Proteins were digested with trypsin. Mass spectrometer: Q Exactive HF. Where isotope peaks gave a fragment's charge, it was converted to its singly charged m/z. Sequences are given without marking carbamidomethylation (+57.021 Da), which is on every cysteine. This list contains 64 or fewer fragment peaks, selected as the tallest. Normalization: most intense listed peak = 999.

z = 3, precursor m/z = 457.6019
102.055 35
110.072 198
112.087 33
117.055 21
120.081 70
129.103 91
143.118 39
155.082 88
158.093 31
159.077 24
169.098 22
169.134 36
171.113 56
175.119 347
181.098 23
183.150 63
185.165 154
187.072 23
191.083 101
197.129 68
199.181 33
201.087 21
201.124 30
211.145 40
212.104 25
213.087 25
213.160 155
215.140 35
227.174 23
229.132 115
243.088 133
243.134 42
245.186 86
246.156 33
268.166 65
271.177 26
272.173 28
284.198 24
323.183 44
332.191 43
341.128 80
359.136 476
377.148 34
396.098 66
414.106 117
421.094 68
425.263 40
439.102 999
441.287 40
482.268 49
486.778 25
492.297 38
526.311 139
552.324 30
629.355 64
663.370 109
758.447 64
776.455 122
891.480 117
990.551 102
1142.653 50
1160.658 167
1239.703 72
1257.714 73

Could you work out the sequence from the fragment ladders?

Precursor neutral mass is 1369.784 Da (m/z 457.6019, charge state 3+).

y ladder, starting at 19.018 for water plus a proton, read from the C-terminus:
y1 175.119: +156.101 = R
y3 425.263: +250.144 = a gap, perhaps H + L/I
y4 526.311: +101.048 = T
y5 663.370: +137.059 = H
y6 776.455: +113.085 = L/I
y7 891.480: +115.025 = D
y8 990.551: +99.071 = V
y10 1160.658: +170.107 = a gap, perhaps A + V, or G + L/I
y11 1257.714: +97.056 = P
Step from the final y ion to the whole peptide (MH+): 113.08 = L/I

b ions read from the N-terminal end; the starting point is a proton (1.007):
b2 211.145: +210.138 = a gap, perhaps L/I + P
b3 268.166: +57.021 = G

The complement of y 990.551 lies 113.08 from b 268.166: L/I

Partial sequence: LPGLVDLHT[250.144]R. L = Leu or Ile.

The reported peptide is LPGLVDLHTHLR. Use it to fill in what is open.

250.144 Da is HL, whose residues add up to 250.143.
Peptide mass: 1369.783 Da (calculated).

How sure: 0.99
Fragment assignments: immonium H 110.072 | immonium R-NH3 112.087 | y1-NH3+ 158.093 | y1+ 175.119 | a2+ 183.150 | b2+ 211.145 | b3+ 268.166 | y2-NH3+ 271.177 | y5-H2O++ 323.183 | y5++ 332.191 | y3+ 425.263 | y8-H2O++ 486.778 | y4+ 526.311 | y9++ 552.324 | y11++ 629.355 | y5+ 663.370 | y6-H2O+ 758.447 | y6+ 776.455 | y7+ 891.480 | y8+ 990.551 | y10-H2O+ 1142.653 | y10+ 1160.658 | y11-H2O+ 1239.703 | y11+ 1257.714